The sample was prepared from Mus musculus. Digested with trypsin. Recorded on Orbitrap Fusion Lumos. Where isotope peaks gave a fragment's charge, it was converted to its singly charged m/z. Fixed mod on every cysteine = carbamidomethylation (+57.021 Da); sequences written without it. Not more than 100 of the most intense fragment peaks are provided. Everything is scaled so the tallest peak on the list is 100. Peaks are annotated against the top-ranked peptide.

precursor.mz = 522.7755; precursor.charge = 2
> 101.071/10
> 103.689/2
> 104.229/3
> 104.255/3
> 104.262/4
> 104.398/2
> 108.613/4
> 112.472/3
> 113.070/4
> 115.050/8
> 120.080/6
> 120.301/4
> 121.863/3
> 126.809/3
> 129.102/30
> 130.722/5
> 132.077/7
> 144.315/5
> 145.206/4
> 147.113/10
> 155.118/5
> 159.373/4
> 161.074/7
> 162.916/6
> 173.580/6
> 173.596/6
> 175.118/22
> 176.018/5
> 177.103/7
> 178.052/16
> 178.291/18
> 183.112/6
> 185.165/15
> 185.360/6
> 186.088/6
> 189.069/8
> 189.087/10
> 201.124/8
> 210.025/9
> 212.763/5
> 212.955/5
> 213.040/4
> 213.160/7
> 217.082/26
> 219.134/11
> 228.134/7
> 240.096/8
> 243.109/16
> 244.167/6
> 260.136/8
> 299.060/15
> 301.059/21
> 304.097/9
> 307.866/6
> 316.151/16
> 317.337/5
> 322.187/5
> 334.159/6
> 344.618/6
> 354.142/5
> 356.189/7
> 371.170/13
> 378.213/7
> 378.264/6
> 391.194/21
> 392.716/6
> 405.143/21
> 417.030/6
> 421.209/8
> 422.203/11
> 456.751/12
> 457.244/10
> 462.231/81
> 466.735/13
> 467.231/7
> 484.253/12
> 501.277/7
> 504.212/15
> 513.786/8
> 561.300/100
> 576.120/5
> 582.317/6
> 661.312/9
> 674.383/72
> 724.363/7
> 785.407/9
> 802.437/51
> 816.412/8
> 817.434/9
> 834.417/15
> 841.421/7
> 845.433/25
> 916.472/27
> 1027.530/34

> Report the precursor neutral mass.
1043.536 Da, which is the difference m/z − 1.00728 multiplied by 2.

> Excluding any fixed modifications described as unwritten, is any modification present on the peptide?
No modification to report.

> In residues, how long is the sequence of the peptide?
The peptide is 10 residues long.

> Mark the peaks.
175.118 = y1 +R | 391.194 = y3 +SE | 462.231 = y4 +A | 561.300 = y5 +V | 674.383 = y6 +L | 802.437 = y7 +Q | 115.050 = b2 +GG | 243.109 = b3 +Q | 371.170 = b4 +Q | 484.253 = b5 +L | 785.407 = y7-NH3 | 392.716 = y7-H2O++ | 456.751 = y8-H2O++ | 457.244 = y8-NH3++ | 354.142 = b4-NH3 | 467.231 = b5-NH3 | 724.363 = b8-NH3 | 101.071 = imm Q

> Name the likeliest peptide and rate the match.
#1 GGQQLVASER, almost certain

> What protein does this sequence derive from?
Obscurin-like protein 1 (Obsl1, D3YYU8), residues 48 to 57.